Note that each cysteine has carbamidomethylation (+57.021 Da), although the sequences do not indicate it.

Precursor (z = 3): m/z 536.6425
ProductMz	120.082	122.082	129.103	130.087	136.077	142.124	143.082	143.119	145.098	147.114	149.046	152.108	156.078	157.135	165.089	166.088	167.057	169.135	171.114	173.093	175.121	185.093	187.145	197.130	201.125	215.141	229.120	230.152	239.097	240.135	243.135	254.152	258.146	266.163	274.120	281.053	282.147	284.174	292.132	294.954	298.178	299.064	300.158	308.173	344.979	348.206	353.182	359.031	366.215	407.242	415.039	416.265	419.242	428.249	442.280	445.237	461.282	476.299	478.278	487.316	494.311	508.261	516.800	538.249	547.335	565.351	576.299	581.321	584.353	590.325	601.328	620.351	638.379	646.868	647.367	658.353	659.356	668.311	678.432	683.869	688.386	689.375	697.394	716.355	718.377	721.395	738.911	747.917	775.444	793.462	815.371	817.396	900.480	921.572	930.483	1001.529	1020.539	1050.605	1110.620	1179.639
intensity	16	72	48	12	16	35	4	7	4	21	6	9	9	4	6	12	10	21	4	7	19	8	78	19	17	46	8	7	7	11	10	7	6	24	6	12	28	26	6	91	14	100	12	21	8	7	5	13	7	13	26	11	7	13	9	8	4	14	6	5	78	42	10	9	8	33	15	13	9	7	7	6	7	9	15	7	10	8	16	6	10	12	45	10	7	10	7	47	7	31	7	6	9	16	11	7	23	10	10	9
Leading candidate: ITTLEEKDIAPLHK
Match confidence: 0.99
Other contenders: none
Explained intensity: 40%; Precursor neutral mass: 1606.906 Da; Order not fixed by the main ion series: P11-L12
Explained peaks: 147.114 -> y1 +K, 284.174 -> y2 +H, 494.311 -> y4 +PL, 565.351 -> y5 +A, 678.432 -> y6 +I, 793.462 -> y7 +D, 461.282 -> y8^2+ +K, 1050.605 -> y9 +E, 1179.639 -> y10 +E, 590.325 -> y10^2+, 646.868 -> y11^2+ +L, 697.394 -> y12^2+ +T, 747.917 -> y13^2+ +T, 215.141 -> b2 +IT, 930.483 -> b8, 129.103 -> y1-H2O, 130.087 -> y1-NH3, 266.163 -> y2-H2O, 476.299 -> y4-H2O, 775.444 -> y7-H2O, 516.800 -> y9-H2O^2+, 581.321 -> y10-H2O^2+, 688.386 -> y12-H2O^2+, 738.911 -> y13-H2O^2+, 197.130 -> b2-H2O, 298.178 -> b3-H2O, 187.145 -> a2, 300.158 -> int(DIA), 348.206 -> int(PLH), 419.242 -> int(APLH)

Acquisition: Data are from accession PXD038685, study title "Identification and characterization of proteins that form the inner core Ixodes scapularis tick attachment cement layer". Species listed for the study: Ixodes scapularis and Oryctolagus cuniculus. The study identifies proteins forming the inner core layer of Ixodes scapularis attachment cement, aiming to find targets whose disruption would prevent tick feeding. Cement was isolated by laser-capture microdissection from cryosections of rabbit skin biopsies at sites where adult female ticks had been attached for 6 h or 24 h, and proteins were identified by LC-MS/MS, with unfed tick mouthparts used for comparison. Conditions of this sample: extract: urea protein extract, trypsin digest. Protein cleavage by trypsin. The instrument in this experiment was Q Exactive HF.